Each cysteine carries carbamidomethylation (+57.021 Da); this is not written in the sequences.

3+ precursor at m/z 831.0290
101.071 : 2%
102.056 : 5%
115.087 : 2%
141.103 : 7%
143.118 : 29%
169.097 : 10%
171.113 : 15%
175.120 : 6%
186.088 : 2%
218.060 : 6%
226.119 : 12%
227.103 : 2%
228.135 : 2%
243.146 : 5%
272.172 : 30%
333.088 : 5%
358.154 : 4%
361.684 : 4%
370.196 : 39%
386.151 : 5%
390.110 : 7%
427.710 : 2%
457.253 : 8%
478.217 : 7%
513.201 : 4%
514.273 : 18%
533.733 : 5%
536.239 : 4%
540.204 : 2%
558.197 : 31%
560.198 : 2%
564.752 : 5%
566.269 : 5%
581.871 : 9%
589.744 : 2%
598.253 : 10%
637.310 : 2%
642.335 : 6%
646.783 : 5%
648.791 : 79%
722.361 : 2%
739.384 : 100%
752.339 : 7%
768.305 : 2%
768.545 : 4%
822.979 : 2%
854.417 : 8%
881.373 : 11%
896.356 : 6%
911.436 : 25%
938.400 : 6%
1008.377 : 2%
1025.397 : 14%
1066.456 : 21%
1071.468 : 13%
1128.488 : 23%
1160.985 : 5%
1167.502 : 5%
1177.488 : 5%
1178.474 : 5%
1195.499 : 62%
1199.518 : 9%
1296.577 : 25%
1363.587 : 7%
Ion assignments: 101.071 [imm Q], 102.056 [imm E], 141.103 [int. PA-CO], 143.118 [a2], 169.097 [int. PA], 171.113 [b2], 175.120 [y1], 186.088 [int. GQ], 218.060 [int. GC], 226.119 [int. PQ], 227.103 [int. EP], 228.135 [b3], 272.172 [y2], 333.088 [int. CGD], 361.684 [y7-NH3^2], 370.196 [y7^2], 386.151 [int. PAGC], 390.110 [int. GCGD], 427.710 [y8^2], 457.253 [y4], 514.273 [y5], 533.733 [b12^2], 536.239 [y10^2], 558.197 [int. PAGCGD], 564.752 [y11^2], 566.269 [b7], 589.744 [b13-NH3^2], 598.253 [b13^2], 637.310 [b8], 642.335 [y6], 646.783 [b14^2], 648.791 [y13^2], 722.361 [y7-NH3], 739.384 [y7], 752.339 [b9], 854.417 [y8], 881.373 [b10], 911.436 [y9], 938.400 [b11], 1066.456 [b12], 1071.468 [y10], 1128.488 [y11], 1160.985 [y24^2], 1167.502 [a13], 1177.488 [b13-H2O], 1178.474 [b13-NH3], 1195.499 [b13], 1199.518 [y12], 1296.577 [y13], 1363.587 [b15]
Top candidate: AVGGGSHADEGQEPAGCGDPQGGQPR (0.99)
Modified residues: only the fixed ones
Mass error: +2.9 ppm
Bonds covered: 20 of 25
Protein's organism: Homo sapiens
Stretches of unproven order: A1-V2, G4-H7, G23-Q24

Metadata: The sample originates from Homo sapiens. Recorded for this sample: strain: HEK293T; medium: DMEM with 10% fetal calf serum and 2 mM glutamine; method: Q Exactive, HCD, label-free. Proteins were cut into peptides with trypsin. Precursor fragmentation: HCD.